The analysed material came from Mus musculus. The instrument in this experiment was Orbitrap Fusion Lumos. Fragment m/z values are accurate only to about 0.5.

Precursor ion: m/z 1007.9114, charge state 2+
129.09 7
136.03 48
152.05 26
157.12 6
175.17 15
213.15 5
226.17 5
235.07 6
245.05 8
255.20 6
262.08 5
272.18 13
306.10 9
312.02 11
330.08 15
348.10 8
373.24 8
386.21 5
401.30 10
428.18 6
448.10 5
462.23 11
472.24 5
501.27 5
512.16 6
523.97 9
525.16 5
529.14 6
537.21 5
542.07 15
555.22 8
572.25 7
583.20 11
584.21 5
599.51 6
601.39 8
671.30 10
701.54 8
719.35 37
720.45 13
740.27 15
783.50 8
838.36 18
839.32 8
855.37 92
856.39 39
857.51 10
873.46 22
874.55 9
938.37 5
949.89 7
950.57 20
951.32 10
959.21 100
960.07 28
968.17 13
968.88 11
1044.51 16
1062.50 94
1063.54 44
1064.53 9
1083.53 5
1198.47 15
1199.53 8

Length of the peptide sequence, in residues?
17 residues in total.

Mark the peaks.
129.09: a1, 157.12: y1-H2O, 175.17: y1, 245.05: y2-NH3, 255.20: b2-NH3, 262.08: y2, 272.18: b2, 373.24: a3, 401.30: b3, 428.18: b8-H3PO4(2+), 462.23: y4, 501.27: a4, 512.16: b4-NH3, 529.14: b4, 572.25: a5, 583.20: b5-NH3, 584.21: b5-NH3 isotope, 671.30: b6, 719.35: y6, 720.45: y6 isotope, 740.27: b7-H3PO4, 838.36: b7, 839.32: b7 isotope, 855.37: b8-H3PO4, 856.39: b8-H3PO4 isotope, 959.21: precursor-H3PO4(2+), 1044.51: y9-H2O, 1062.50: y9, 1063.54: y9 isotope, 1083.53: b10-H3PO4, 1198.47: b11-H3PO4, 1199.53: b11-H3PO4 isotope

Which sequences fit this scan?
RDEQAAS(+79.97)DPMDQETVSR
Confidence in the match: almost certain
Alternative assignments: none close

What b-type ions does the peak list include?
b2, b3, b4, b6 and b7.

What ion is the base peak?
m/z 959.21, ion precursor-H3PO4(2+), the whole peptide after loss of phosphoric acid.

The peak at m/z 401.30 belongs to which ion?
mz=401.30; ion=b3; description=the first 3 residues (RDE), charge 1+